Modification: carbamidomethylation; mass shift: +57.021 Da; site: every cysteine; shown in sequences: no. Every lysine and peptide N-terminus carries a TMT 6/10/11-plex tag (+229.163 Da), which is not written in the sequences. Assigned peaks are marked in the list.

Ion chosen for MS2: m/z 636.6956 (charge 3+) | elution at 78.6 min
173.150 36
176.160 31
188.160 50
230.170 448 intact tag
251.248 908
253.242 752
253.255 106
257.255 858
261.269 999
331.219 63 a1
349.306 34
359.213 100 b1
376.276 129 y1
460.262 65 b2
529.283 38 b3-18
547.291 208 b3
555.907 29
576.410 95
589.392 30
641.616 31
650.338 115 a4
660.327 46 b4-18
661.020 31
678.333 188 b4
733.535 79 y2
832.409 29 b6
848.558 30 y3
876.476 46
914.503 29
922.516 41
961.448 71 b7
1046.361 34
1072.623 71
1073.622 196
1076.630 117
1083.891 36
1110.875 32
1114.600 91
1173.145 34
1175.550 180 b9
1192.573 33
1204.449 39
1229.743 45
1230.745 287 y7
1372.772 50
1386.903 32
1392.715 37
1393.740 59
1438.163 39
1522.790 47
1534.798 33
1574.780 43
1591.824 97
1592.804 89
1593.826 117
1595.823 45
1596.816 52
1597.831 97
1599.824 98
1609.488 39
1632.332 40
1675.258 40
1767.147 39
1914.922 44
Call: ETSMPGEVDKK
Reliability: 99%
PTMs: only the fixed ones
Formula: C74[13C]12H145N16[15N]3O26S
Precursor mass error: +0.4 ppm
Share of listed intensity explained: 26%
Backbone bonds with an ion: 9 of 10
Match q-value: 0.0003

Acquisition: Organism of origin: Mytilus galloprovincialis. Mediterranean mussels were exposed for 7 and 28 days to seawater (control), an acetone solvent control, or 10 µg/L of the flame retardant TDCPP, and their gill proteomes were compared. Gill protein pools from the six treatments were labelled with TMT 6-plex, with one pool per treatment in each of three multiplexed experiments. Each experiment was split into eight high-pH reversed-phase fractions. Digestion: trypsin. The instrument was LTQ Orbitrap Elite.